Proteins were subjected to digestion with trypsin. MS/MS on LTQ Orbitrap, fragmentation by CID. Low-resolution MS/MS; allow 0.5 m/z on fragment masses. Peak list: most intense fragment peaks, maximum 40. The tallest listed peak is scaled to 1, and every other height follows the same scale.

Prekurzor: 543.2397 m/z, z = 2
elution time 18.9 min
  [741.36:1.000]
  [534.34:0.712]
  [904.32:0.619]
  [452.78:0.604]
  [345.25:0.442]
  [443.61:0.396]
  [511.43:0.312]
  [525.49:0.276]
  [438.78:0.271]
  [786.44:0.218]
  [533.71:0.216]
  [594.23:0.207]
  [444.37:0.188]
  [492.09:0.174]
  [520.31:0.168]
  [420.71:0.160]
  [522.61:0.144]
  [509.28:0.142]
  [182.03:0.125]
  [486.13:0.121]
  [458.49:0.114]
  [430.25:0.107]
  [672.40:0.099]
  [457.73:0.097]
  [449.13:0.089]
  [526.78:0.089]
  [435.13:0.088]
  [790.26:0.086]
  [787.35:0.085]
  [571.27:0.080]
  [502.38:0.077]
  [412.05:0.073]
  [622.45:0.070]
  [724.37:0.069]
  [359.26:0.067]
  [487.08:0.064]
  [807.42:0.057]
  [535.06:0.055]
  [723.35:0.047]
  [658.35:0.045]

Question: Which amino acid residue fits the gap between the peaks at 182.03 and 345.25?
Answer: The spacing of 163.22 matches tyrosine (Y), whose residue mass is 163.06.

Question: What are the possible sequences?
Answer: GTHQGLM[+15.9949]YY
Probability correct: 0.98

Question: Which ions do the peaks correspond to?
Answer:
182.03 → y1
345.25 → y2
452.78 → b8^2+
492.09 → y3
534.34 → p-18^2+
594.23 → b6
723.35 → b7-18
724.37 → b7-17
741.36 → b7
790.26 → y6
904.32 → b8

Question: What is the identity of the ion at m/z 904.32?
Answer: The signal at m/z 904.32 corresponds to b8, namely the first 8 residues (GTHQGLMY), charge 1+.

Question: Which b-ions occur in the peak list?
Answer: b6, b7 and b8.

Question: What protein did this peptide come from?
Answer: tRNA-specific 2-thiouridylase MnmA (mnmA_2, A0A1F2PFK7, Acetobacterium wieringae), residues 225 to 233; number of other genes with the same peptide: 1.